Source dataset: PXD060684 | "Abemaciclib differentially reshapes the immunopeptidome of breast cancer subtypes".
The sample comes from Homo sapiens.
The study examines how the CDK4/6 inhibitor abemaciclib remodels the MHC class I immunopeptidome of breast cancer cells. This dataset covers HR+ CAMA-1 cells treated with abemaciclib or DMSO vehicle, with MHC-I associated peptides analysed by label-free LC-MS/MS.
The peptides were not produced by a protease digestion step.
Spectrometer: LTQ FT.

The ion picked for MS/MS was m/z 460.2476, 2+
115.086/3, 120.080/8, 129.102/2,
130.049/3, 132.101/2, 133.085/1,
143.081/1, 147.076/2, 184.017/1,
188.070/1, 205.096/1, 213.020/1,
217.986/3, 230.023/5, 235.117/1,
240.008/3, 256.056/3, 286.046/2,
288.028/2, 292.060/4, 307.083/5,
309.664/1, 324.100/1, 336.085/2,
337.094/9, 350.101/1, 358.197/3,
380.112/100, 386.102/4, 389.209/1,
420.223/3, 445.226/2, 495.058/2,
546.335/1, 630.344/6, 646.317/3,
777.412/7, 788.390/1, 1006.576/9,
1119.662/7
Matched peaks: a2 at 115.086, immonium F at 120.080, y1 at 132.101, b2 at 143.081, y3 at 358.197, y7++ at 389.209, y4 at 445.226, y6 at 630.344, y7 at 777.412, b8 at 788.390
Leading candidate: AAFGKSPEI
Probability correct: 99%
Elemental formula: C42H66N10O13; Monoisotopic mass: 918.4811 Da; Error: -0.5 ppm; Matched intensity: 16%; From protein: Nuclear pore complex protein Nup205 (NUP205, Q92621); Organism: Homo sapiens; Neutral mass: 918.481 Da; Residues whose order the peaks leave open: G4-K5, P7-E8